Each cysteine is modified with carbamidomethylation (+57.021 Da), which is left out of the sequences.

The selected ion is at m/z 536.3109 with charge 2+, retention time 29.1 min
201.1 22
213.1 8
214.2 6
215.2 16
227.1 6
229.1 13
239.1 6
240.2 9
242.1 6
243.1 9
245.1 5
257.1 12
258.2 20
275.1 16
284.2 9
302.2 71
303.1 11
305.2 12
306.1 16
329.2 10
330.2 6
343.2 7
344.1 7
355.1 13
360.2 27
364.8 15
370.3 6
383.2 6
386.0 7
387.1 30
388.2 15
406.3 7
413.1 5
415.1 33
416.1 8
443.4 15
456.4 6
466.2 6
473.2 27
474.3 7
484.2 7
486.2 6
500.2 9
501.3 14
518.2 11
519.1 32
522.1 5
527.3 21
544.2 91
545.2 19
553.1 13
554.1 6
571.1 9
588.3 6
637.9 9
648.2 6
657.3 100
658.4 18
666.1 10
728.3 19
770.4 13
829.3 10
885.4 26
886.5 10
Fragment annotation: 360.2 = y3; 473.2 = y4; 544.2 = y5; 657.3 = y6; 329.2 = y6++; 770.4 = y7; 885.4 = y8; 443.4 = y8++; 302.2 = b3; 415.1 = b4; 343.2 = y3-NH3; 387.1 = a4; 416.1 = b4 M+1; 474.3 = y4 M+1; 545.2 = y5 M+1; 658.4 = y6 M+1; 886.5 = y8 M+1
Best match: GEDIIAIGKR, 0.99
Modifications: none
Chemical formula: C46H82N14O15
Theoretical neutral mass: 1070.6084 Da
Error: -1.1 ppm
Share of listed intensity explained: 51%
Bond coverage: 6 of 9
Source protein: Arginine--tRNA ligase (argS, P46906)
Residues: 204-213
Species: Bacillus subtilis

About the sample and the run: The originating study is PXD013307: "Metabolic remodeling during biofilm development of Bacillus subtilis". Sample species: Bacillus subtilis subsp. subtilis NCIB 3610 = ATCC 6051 = DSM 10. Sample conditions: strain: NCIB 3610; material: pellicle biofilm cells; time: 28 h. Digestion of the proteins employed trypsin. Ion dissociation was performed by HCD. Fragment m/z values are accurate only to about 0.5.